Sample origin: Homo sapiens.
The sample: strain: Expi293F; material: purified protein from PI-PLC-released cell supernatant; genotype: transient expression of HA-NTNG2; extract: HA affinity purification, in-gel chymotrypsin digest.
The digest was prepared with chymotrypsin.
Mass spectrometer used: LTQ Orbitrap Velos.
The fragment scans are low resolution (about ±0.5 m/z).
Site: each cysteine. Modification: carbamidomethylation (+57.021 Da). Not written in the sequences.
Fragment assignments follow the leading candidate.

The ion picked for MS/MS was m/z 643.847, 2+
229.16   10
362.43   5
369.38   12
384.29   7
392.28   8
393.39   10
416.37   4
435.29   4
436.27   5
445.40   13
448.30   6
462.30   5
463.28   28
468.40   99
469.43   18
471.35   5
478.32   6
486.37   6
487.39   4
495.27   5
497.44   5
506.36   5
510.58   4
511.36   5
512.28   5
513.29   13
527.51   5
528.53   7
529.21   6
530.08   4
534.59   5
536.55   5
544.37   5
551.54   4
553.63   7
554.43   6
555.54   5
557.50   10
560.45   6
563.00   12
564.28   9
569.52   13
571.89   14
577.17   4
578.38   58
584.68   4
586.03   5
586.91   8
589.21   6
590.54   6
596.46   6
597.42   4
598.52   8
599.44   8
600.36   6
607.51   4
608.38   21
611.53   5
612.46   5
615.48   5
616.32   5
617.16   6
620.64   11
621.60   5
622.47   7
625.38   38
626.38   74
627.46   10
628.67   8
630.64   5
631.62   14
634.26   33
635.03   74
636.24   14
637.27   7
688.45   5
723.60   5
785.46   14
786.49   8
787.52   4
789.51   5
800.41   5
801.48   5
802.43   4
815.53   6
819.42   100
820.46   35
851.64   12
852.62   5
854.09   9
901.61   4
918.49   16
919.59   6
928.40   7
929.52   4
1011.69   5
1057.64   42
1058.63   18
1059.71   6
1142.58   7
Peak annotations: y_8 = 819.42, b_4 = 468.40, parent-H2O^2 = 635.03, b_11^2 = 578.38, y_8 iso1 = 820.46, b_4 iso1 = 469.43, y_9 = 918.49, b_8 = 851.64, b_3 = 369.38, y_5 = 564.28, y_9 iso1 = 919.59, b_8 iso1 = 852.62, b_9 = 1011.69, b_7 = 723.60, y_4 = 436.27
Peptide matches: {"RLVVPASQCGSL": 0.99}
Modified residues: only the fixed ones | Elemental formula: C54H95N17O17S | Calculated monoisotopic mass: 1285.6813 Da | Share of listed intensity explained: 37% | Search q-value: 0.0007 | Precursor neutral mass: 1285.679 Da | Stretches of unproven order: R1-V3, P5-S7, G10-S11